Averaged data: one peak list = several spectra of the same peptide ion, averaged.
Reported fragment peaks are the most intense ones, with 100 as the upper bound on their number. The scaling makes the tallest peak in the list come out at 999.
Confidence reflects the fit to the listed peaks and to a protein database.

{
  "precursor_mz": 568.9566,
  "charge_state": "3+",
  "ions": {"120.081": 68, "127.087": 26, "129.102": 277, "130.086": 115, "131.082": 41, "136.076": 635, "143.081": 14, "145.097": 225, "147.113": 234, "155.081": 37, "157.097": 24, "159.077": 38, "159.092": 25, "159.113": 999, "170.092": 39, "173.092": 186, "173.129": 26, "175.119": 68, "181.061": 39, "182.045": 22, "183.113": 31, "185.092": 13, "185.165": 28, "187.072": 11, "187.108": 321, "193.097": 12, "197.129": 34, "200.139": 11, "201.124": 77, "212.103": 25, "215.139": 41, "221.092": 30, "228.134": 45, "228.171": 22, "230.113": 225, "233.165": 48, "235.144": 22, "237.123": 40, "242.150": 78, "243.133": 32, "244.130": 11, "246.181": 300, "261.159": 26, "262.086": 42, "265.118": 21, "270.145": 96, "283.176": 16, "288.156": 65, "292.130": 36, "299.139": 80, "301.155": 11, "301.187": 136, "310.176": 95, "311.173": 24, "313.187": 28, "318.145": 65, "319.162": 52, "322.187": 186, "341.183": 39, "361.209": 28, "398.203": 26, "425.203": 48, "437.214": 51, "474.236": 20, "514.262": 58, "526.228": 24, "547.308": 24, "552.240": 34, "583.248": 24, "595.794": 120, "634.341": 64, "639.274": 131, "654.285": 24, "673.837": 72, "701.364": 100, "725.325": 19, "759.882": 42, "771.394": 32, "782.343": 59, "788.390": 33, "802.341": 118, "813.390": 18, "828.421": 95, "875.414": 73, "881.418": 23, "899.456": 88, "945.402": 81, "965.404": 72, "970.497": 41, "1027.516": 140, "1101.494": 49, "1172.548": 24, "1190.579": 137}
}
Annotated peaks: y1 = 147.113; y2 = 246.181; y3 = 361.209; y5 = 547.308; y6 = 634.341; y7 = 771.394; y8 = 828.421; y9 = 899.456; y10 = 970.497; y11 = 1027.516; y11 2+ = 514.262; y12 = 1190.579; y12 2+ = 595.794; y14 2+ = 673.837; y16 2+ = 759.882; b2 = 187.108; b3 = 288.156; y1-H2O = 129.102; y1-NH3 = 130.086; y2-H2O = 228.171; b3-H2O = 270.145; b4-H2O = 341.183; b5-H2O = 398.203; b9-H2O = 788.390; a2 = 159.113; AA internal = 143.081; TA-CO internal = 145.097; TA-H2O internal = 155.081; GV internal = 157.097; TA internal = 173.092; VT-CO internal = 173.129; VT-H2O internal = 183.113; YG-CO internal = 193.097; VT internal = 201.124; TAG-H2O internal = 212.103; YG internal = 221.092; AGV internal = 228.134; TAG internal = 230.113; YGA internal = 292.130; imm Y = 136.076
Interpretation: SVTAGVYGAAGHSSVDVK (99%)
Formula: C73H117N21O26
Share of listed intensity explained: 67%
Bonds covered: 14 of 17
Protein's organism: Escherichia coli

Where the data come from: Sample organism: Escherichia coli. Fragmentation by HCD.